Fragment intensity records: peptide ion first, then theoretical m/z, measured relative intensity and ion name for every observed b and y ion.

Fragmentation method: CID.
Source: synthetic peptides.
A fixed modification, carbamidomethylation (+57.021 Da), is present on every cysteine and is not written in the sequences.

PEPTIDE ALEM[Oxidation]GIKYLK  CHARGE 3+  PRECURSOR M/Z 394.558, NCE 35
185.128 <0.07> b2
434.752 <0.02> y7(2+)
499.273 <1.00> y8(2+)
555.815 <0.08> y9(2+)

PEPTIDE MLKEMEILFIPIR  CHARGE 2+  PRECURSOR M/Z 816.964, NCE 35
288.203 <0.02> y2
373.227 <0.07> b3
381.680 <0.01> b6(2+)
385.256 <0.96> y3
494.764 <0.01> b8(2+)
498.340 <0.76> y4
500.813 <0.04> y8(2+)
502.269 <0.28> b4
633.310 <0.21> b5
645.408 <1.00> y5
673.367 <0.05> b11(2+)
694.902 <0.91> y11(2+)
729.909 <0.02> b12(2+)
751.444 <0.12> y12(2+)
758.492 <0.81> y6
762.352 <0.29> b6
871.576 <0.51> y7
875.437 <0.39> b7
988.521 <0.57> b8
1000.619 <0.38> y8
1131.659 <0.55> y9
1135.589 <0.56> b9
1248.673 <0.95> b10
1260.702 <0.47> y10
1345.726 <0.01> b11
1388.797 <0.05> y11
1458.810 <0.07> b12

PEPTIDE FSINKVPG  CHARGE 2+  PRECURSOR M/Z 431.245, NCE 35
173.092 <0.64> y2
235.108 <0.07> b2
272.160 <0.01> y3
314.195 <0.03> y6(2+)
393.729 <0.07> b7(2+)
400.255 <0.02> y4
462.235 <0.01> b4
514.298 <0.11> y5
590.330 <0.10> b5
627.382 <0.14> y6
689.398 <1.00> b6
714.414 <0.02> y7

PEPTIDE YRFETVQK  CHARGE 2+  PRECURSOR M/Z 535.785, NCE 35
275.171 <0.14> y2
302.669 <0.14> y5(2+)
320.172 <0.08> b2
349.169 <0.02> b5(2+)
374.240 <0.05> y3
376.203 <0.03> y6(2+)
398.703 <0.05> b6(2+)
454.253 <0.19> y7(2+)
462.732 <0.08> b7(2+)
467.240 <0.05> b3
475.287 <0.31> y4
596.283 <0.42> b4
697.330 <0.27> b5
751.398 <0.20> y6
796.399 <1.00> b6
907.500 <0.03> y7
924.457 <0.92> b7